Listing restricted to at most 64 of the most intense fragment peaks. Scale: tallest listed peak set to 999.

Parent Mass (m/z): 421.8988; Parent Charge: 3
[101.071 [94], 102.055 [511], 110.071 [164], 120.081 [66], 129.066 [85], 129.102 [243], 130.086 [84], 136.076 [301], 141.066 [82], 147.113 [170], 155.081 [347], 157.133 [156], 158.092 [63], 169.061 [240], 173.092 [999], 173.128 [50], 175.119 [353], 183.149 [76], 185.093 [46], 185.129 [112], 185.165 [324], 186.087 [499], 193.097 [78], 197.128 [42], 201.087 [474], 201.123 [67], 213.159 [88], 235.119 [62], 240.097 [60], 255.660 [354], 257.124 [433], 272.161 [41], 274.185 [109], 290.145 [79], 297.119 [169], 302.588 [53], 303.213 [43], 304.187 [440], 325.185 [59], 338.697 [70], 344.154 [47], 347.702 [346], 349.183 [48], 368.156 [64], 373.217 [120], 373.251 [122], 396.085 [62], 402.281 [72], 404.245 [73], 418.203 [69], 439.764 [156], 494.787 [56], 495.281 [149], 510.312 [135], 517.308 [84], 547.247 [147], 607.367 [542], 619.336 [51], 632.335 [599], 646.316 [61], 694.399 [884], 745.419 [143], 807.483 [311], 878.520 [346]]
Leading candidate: AEGQAISPHVVR 0.99
Error: +1.1 ppm; Share of listed intensity explained: 67%; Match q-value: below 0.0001; Source protein: tripeptidyl-peptidase II (AXG93_2415s1050, A0A176VXA7); Residues: 492-503; Taxon: Marchantia polymorpha
Fragment assignments:
a2	173.092
y6	694.399
y5	607.367
immonium E	102.055
internal-GQ	186.087
b2	201.087
y5^2+	304.187
internal-GQA	257.124
y4^2+	255.660
y1	175.119
y6^2+	347.702
y8	878.520
y7	807.483
immonium H	110.071
y8^2+	439.764
internal-AI-CO	157.133
y9-NH3^2+	495.281
y4	510.312
y3	373.251
internal-AI	185.129
y2	274.185
immonium Q	101.071
y7^2+	404.245
y6-H2O^2+	338.697
internal-IS	201.123
b4-H2O	368.156
y1-NH3	158.092
internal-PH	235.119
b3-H2O	240.097
y9-H2O^2+	494.787
internal-IS-CO	173.128
internal-SP	185.093
internal-AIS	272.161

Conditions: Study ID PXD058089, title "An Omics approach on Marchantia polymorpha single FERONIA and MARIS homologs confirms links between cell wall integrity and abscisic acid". Derived from Marchantia polymorpha. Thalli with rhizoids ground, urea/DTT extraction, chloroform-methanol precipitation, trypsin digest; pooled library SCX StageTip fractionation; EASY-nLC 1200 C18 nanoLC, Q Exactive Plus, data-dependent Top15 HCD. Conditions of this sample: run type: fraction series; material: thallus with rhizoids; pooled conditions: Tak-1, Tak-2, Mpfer-1, Mpmri-1; extract: strong cation exchange fractionation; fraction: SCX fraction 8. Proteins were subjected to digestion with trypsin. Setup: Q Exactive Plus, HCD.